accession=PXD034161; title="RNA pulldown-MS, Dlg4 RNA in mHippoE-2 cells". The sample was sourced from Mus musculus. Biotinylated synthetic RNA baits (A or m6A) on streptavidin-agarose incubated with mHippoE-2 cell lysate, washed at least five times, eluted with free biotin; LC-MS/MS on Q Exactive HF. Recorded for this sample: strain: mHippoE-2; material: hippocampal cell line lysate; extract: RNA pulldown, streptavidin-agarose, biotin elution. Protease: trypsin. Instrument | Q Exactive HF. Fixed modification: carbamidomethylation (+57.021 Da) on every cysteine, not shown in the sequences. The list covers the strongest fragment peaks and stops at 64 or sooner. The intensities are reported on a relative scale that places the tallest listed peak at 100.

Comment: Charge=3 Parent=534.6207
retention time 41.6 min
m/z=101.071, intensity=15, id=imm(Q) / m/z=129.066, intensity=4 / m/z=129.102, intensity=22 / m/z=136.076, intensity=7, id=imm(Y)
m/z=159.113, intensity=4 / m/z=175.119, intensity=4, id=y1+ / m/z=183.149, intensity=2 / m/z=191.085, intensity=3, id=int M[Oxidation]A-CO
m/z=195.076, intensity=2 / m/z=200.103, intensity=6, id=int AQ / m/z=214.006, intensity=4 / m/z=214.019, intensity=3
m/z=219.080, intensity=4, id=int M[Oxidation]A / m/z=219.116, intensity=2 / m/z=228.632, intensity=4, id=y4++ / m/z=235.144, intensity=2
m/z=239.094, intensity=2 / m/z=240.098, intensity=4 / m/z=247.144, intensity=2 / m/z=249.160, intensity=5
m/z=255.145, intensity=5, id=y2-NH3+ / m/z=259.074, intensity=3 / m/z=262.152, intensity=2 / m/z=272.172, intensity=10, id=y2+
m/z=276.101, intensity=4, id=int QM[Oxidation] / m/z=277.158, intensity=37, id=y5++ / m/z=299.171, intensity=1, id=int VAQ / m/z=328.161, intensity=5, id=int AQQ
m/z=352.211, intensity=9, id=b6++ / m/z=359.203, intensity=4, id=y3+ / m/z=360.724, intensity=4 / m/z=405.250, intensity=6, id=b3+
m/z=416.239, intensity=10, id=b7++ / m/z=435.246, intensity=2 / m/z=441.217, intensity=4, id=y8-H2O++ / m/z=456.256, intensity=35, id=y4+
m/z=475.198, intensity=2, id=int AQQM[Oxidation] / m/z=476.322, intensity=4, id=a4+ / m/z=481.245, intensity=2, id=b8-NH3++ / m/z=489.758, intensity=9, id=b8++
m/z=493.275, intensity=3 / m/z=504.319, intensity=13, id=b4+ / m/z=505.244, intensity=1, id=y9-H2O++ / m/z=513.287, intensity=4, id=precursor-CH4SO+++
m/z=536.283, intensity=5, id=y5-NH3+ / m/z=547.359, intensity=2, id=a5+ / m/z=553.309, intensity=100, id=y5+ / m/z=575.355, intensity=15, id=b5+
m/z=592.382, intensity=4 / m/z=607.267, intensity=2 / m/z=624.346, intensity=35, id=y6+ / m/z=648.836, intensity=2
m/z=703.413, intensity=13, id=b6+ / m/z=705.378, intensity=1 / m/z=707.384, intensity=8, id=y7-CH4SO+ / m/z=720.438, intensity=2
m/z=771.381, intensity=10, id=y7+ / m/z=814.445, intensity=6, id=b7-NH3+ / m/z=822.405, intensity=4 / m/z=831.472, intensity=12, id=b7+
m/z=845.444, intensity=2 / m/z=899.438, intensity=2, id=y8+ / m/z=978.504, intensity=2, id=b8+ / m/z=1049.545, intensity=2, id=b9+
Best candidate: KLYVAQQM[Oxidation]APPSPR (0.99)
Error: +0.5 ppm; Cleavages seen: 11 of 13; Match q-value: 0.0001; Protein match: RNA-binding motif, single-stranded-interacting protein 2 (Rbms2, Q8VC70); Residues: 22-35